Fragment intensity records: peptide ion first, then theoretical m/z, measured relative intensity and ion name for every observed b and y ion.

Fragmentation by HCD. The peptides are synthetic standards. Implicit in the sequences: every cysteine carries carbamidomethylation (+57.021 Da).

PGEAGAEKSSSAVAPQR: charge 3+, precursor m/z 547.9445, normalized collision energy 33
[772.887,1.000] <y16++>
[471.267,0.658] <y4>
[400.230,0.551] <y3>
[679.855,0.461] <y14++>
[644.336,0.454] <y13++>
[570.336,0.433] <y5>
[155.081,0.369] <b2>
[284.124,0.342] <b3>
[902.469,0.323] <y9>
[355.161,0.302] <b4>
[728.405,0.288] <y7>
[744.376,0.275] <y15++>
[641.373,0.264] <y6>
[815.437,0.262] <y8>
[612.262,0.230] <b7>
[483.220,0.156] <b6>
[175.119,0.154] <y1>
[740.357,0.145] <b8>
[515.786,0.122] <y10++>
[414.198,0.122] <b9++>
[536.749,0.117] <b12++>
[586.283,0.105] <b13++>
[200.619,0.088] <y3++>
[457.714,0.087] <b10++>
[621.802,0.075] <b14++>
[1072.491,0.071] <b12>
[670.328,0.060] <b15++>
[580.307,0.058] <y11++>
[412.183,0.056] <b5>
[501.230,0.055] <b11++>

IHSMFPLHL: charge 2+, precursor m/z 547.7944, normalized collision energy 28
[844.439,1.000] <y7>
[251.150,0.762] <b2>
[491.252,0.743] <y8++>
[482.247,0.357] <b8++>
[269.161,0.344] <y2>
[479.298,0.292] <y4>
[826.428,0.280] <b7>
[713.344,0.210] <b6>
[616.291,0.140] <b5>
[338.182,0.133] <b3>
[757.407,0.108] <y6>
[626.366,0.104] <y5>
[132.102,0.086] <y1>

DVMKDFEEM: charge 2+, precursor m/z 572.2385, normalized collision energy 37
[150.058,1.000] <y1>
[215.103,0.343] <b2>
[589.265,0.243] <b5>
[929.374,0.111] <y7>
[798.334,0.100] <y6>
[736.333,0.098] <b6>
[279.101,0.056] <y2>
[865.376,0.051] <b7>
[474.238,0.036] <b4>

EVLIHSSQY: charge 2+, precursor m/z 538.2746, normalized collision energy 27
[182.081,1.000] <y1>
[847.431,0.812] <y7>
[894.468,0.355] <b8>
[229.118,0.341] <b2>
[621.263,0.230] <y5>
[734.347,0.216] <y6>
[766.409,0.128] <b7>
[342.202,0.088] <b3>
[310.140,0.071] <y2>
[592.345,0.058] <b5>
[424.219,0.049] <y7++>
[447.738,0.045] <b8++>
[679.377,0.028] <b6>
[455.286,0.020] <b4>
[484.204,0.019] <y4>
[946.499,0.018] <y8>
[383.708,0.015] <b7++>

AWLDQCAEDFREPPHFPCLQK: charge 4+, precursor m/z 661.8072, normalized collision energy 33
[258.124,1.000] <b2>
[645.339,0.504] <y5>
[758.674,0.347] <y18+++>
[796.368,0.315] <y19+++>
[562.289,0.275] <y9++>
[1015.964,0.270] <y16++>
[935.949,0.241] <y15++>
[778.396,0.202] <y12++>
[147.113,0.173] <y1>
[792.407,0.141] <y6>
[720.331,0.120] <y17+++>
[1137.507,0.119] <y18++>
[900.430,0.116] <y14++>
[677.645,0.103] <y16+++>
[835.909,0.101] <y13++>
[519.266,0.086] <y12+++>
[752.991,0.077] <b18+++>
[929.466,0.072] <y7>
[790.686,0.054] <b19+++>
[1026.519,0.051] <y8>
[1123.572,0.040] <y9>
[1079.994,0.040] <y17++>
[465.237,0.038] <y7++>
[388.255,0.037] <y3>
[1000.441,0.032] <b16++>
[275.171,0.031] <y2>
[513.763,0.030] <y8++>
[323.173,0.028] <y5++>
[371.208,0.028] <b3>
[704.861,0.024] <y11++>
[624.302,0.019] <y15+++>

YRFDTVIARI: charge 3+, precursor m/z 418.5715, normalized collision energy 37
[359.240,1.000] <y3>
[472.324,0.778] <y4>
[582.267,0.741] <b4>
[683.315,0.211] <b5>
[320.172,0.125] <b2>
[571.393,0.076] <y5>
[467.240,0.039] <b3>
[288.203,0.035] <y2>
[782.383,0.023] <b6>
[132.102,0.011] <y1>
[236.666,0.010] <y4++>

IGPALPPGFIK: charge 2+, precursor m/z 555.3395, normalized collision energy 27
[561.340,1.000] <y5>
[842.513,0.740] <y8>
[268.166,0.595] <b3>
[549.340,0.325] <b6>
[421.760,0.282] <y8++>
[147.113,0.204] <y1>
[850.482,0.125] <b9>
[260.197,0.085] <y2>
[339.203,0.084] <b4>
[963.566,0.074] <b10>
[703.414,0.055] <b8>
[407.265,0.049] <y3>
[171.113,0.045] <b2>

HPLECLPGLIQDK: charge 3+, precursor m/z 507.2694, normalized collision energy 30
[770.441,1.000] <y7>
[385.724,0.770] <y7++>
[637.276,0.719] <b5>
[673.388,0.355] <y6>
[750.360,0.235] <b6>
[477.246,0.220] <b4>
[235.119,0.171] <b2>
[503.282,0.163] <y4>
[390.198,0.123] <y3>
[616.366,0.094] <y5>
[147.113,0.060] <y1>
[319.142,0.057] <b5++>
[262.140,0.057] <y2>
[348.203,0.046] <b3>
[904.435,0.038] <b8>
[239.126,0.012] <b4++>
[643.345,0.009] <y11++>
[252.145,0.007] <y4++>

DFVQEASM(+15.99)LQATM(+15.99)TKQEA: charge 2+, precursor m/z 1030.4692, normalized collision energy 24
[895.419,1.000] <y8>
[824.382,0.926] <y7>
[985.945,0.769] <b17++>
[263.103,0.669] <b2>
[690.309,0.620] <b6>
[576.299,0.599] <y5>
[849.887,0.592] <y15++>
[362.171,0.570] <b3>
[723.334,0.524] <y6>
[619.272,0.506] <b5>
[1037.461,0.478] <b9>
[1023.478,0.473] <y9>
[1370.629,0.452] <y12>
[1136.562,0.433] <y10>
[475.251,0.418] <y4>
[924.377,0.350] <b8>
[347.156,0.341] <y3>
[921.424,0.334] <b16++>
[899.422,0.304] <y16++>
[1236.557,0.291] <b11>
[1165.519,0.265] <b10>
[490.230,0.261] <b4>
[1441.666,0.253] <y13>
[777.341,0.249] <b7>
[1283.597,0.162] <y11>
[857.395,0.080] <b15++>

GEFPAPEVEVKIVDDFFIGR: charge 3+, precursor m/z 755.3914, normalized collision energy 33
[881.972,1.000] <y15++>
[755.893,0.454] <b14++>
[968.484,0.430] <y8>
[966.017,0.350] <y17++>
[1081.568,0.346] <y9>
[639.361,0.319] <y5>
[917.491,0.314] <y16++>
[187.071,0.310] <b2>
[869.415,0.233] <y7>
[1209.663,0.218] <y10>
[768.925,0.190] <y13++>
[175.119,0.181] <y1>
[334.140,0.178] <b3>
[754.388,0.160] <y6>
[719.390,0.153] <y12++>
[492.293,0.134] <y4>
[1437.774,0.117] <y12>

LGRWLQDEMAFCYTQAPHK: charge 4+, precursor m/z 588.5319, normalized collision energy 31
[681.368,1.000] <y6>
[381.224,0.771] <y3>
[844.431,0.663] <y7>
[626.377,0.464] <b5>
[1004.462,0.456] <y8>
[580.320,0.423] <y5>
[576.269,0.391] <y9++>
[502.735,0.389] <y8++>
[452.262,0.363] <y4>
[435.235,0.353] <b7++>
[499.756,0.313] <b8++>
[611.787,0.311] <y10++>
[147.113,0.285] <y1>
[998.505,0.283] <b8>
[600.795,0.278] <b10++>
[869.463,0.261] <b7>
[191.116,0.259] <y3++>
[677.308,0.230] <y11++>
[674.329,0.181] <b11++>
[1151.530,0.173] <y9>
[565.277,0.171] <b9++>
[284.172,0.169] <y2>
[377.722,0.166] <b6++>
[799.342,0.166] <y13++>
[754.436,0.162] <b6>
[513.293,0.151] <b4>
[171.113,0.135] <b2>
[327.214,0.123] <b3>
[422.719,0.107] <y7++>
[1200.583,0.094] <b10>
[341.188,0.078] <y6++>

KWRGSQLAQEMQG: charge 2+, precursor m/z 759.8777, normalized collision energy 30
[592.812,1.000] <b10++>
[1184.617,0.550] <b10>
[722.362,0.498] <b12++>
[658.332,0.482] <b11++>
[927.516,0.421] <b8>
[528.291,0.379] <b9++>
[528.304,0.379] <b4>
[204.098,0.373] <y2>
[856.479,0.356] <b7>
[1055.574,0.322] <b9>
[335.138,0.280] <y3>
[1315.658,0.274] <b11>
[464.262,0.128] <b8++>
[592.240,0.103] <y5>

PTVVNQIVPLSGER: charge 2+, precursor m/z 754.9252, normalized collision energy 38
[658.352,1.000] <y6>
[298.176,0.679] <b3>
[199.108,0.672] <b2>
[757.420,0.637] <y7>
[1112.606,0.625] <y10>
[870.504,0.455] <y8>
[1211.674,0.385] <y11>
[175.119,0.346] <y1>
[998.563,0.274] <y9>
[397.245,0.216] <b4>
[1310.743,0.138] <y12>
[511.287,0.091] <b5>
[639.346,0.086] <b6>
[361.183,0.055] <y3>
[1411.790,0.054] <y13>
[561.299,0.051] <y5>
[752.430,0.025] <b7>
[304.162,0.020] <y2>

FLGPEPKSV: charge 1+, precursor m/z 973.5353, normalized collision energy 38
[430.266,1.000] <y4>
[333.213,0.309] <y3>
[261.160,0.214] <b2>
[713.383,0.172] <y7>
[318.181,0.165] <b3>
[544.277,0.074] <b5>
[656.361,0.062] <y6>
[205.118,0.058] <y2>
[826.467,0.051] <y8>
[415.234,0.036] <b4>